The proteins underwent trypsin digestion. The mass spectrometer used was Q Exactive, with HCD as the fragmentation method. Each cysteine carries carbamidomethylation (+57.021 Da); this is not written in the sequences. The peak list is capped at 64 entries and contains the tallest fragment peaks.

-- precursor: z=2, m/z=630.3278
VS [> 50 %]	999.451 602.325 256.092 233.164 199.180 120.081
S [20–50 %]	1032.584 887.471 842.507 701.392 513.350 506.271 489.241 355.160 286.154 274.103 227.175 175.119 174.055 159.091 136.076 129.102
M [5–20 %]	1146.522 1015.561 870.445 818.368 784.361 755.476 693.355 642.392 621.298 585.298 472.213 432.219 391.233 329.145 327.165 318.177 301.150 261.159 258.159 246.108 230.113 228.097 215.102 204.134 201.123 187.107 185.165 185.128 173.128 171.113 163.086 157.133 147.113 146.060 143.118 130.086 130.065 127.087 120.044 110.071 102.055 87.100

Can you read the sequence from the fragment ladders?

The precursor appears at m/z 630.3278 with charge 2+; its neutral mass is 1258.641 Da.

The y ladder begins at 19.018 (water plus a proton) and is read from the C-terminus:
y1 147.113: +128.095 = K
y2 204.134: +57.021 = G
y3 318.177: +114.043 = N
y4 432.219: +114.042 = N
y5 489.241: +57.022 = G
y6 602.325: +113.084 = L/I
y7 701.392: +99.067 = V
y8 887.471: +186.079 = W
Gap between the last y ion and the whole peptide (MH+): 372.18 = perhaps W + W

That gives <gap 372.18>WVLGNNGK; these steps do not settle the rest. Read L as L or I.

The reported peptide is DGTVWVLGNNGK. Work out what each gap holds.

372.18: DGTV, 372.164 by calculation
The whole peptide comes to 1258.631 Da, against 1258.641 measured.

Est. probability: 90%
Peak labels: y1-H2O 129.10, y1-NH3 130.09, y1 147.11, imm. W 159.09, y2-NH3 187.11, y2 204.13, a3 246.11, b3-H2O 256.09, b3 274.10, y3-NH3 301.15, y3 318.18, b4-H2O 355.16, y4 432.22, y5-NH3 472.21, y5 489.24, y6-NH3 585.30, y6 602.33, y7 701.39, y8-NH3 870.45, y8 887.47